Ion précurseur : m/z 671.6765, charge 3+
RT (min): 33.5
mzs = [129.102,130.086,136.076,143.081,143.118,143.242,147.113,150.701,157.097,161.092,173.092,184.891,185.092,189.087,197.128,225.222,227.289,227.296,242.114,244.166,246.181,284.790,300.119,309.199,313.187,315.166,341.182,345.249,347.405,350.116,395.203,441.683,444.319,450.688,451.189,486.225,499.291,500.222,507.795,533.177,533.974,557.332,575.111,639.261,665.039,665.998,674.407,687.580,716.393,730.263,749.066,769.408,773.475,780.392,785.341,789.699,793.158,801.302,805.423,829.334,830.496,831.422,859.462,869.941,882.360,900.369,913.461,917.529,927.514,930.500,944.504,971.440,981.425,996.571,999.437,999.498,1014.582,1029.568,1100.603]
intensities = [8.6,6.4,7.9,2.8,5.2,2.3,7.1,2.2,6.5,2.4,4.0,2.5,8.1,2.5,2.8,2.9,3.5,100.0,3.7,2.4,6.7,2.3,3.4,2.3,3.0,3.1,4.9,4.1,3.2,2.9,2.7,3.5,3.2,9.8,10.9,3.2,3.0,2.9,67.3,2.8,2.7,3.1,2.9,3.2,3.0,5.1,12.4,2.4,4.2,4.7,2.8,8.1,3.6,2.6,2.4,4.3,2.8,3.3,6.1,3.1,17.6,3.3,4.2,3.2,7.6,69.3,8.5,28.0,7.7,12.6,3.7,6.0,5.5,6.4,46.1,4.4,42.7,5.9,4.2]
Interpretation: VASHTSDSDVPSGVTEVVVK
Estimated probability: 99%
Mods: none
Formula: C85H141N23O33
Monoisotopic mass: 2012.0062 Da
Error: +0.7 ppm
Share of listed intensity explained: 61%
Peptide ends: one end was not made by the enzyme
Ions assigned: y1 147.113, y2 246.181, y3 345.249, y4 444.319, y6 674.407, y7 773.475, y8 830.496, y9 917.529, y10 1014.582, y10(2+) 507.795, y11(2+) 557.332, b4 395.203, b8 785.341, b9 900.369, b9(2+) 450.688, b10 999.437, b10(2+) 500.222, y1-18 129.102, y1-17 130.086, y10-18 996.571, b9-18 882.360, b9-18(2+) 441.683, b10-18 981.425, a2 143.118, a10 971.440, precursor-17(3+) 665.998, int(GV) 157.097, int(TS-28) 161.092, int(PS) 185.092, int(TS) 189.087, int(VP) 197.128, int(PSG) 242.114, int(VPSG) 341.182, b9(2+) 13C 451.189

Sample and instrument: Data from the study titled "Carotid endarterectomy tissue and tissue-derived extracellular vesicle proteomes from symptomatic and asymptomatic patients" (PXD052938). Sample from Homo sapiens. Enzyme: trypsin. Data were collected with HCD fragmentation on Orbitrap Exploris 480.